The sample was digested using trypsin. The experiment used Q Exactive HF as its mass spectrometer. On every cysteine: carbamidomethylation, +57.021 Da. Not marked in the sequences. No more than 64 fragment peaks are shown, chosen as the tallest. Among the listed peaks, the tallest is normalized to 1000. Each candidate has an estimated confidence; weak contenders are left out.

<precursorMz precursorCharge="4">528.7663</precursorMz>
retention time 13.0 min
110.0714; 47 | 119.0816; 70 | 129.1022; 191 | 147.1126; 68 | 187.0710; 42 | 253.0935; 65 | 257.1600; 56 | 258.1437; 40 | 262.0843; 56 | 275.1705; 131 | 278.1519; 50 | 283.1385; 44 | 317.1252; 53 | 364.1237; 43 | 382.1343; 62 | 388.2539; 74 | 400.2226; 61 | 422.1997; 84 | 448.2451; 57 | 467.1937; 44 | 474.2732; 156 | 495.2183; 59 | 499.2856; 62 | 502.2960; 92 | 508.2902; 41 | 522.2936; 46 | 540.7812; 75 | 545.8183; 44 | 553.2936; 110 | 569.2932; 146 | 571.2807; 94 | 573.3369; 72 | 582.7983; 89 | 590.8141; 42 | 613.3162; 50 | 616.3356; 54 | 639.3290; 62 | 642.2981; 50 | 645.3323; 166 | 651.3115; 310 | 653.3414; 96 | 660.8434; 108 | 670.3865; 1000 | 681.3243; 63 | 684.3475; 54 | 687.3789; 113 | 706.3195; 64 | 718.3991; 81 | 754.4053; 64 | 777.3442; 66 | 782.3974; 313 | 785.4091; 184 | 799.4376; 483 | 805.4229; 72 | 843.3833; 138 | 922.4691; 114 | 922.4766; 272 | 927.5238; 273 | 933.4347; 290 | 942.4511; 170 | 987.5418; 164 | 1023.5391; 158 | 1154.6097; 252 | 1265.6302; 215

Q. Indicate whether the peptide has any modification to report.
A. Modified: yes (oxidation on M1).

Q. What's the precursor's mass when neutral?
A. Take the m/z, subtract 1.00728, multiply what remains by 4, and you get 2111.036 Da.

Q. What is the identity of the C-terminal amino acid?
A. Lysine [K].

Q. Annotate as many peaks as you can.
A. Imm-H at 110.07, y1-H2O at 129.10, y1 at 147.11, y3-H2O at 257.16, y3-NH3 at 258.14, y3 at 275.17, y4 at 388.25, b7^2+ at 448.25, y5-NH3 at 499.29, b9^2+ at 540.78, b10^2+ at 569.29, b5 at 645.33, y7 at 687.38, b6-CH4SO at 718.40, a6 at 754.41, b6 at 782.40, b8 at 1023.54, b11 at 1265.63

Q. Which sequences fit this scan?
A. {"M(ox)REIVHIQGGQCGNQIGAK": "99%"}
Probable second peptide in the scan: TCGVIEHDPAGGIQK (3+, m/z 527.93): b2 at 262.08, y5 at 502.30, y6 at 573.34, y7 at 670.39, y8 at 785.41, y9 at 922.47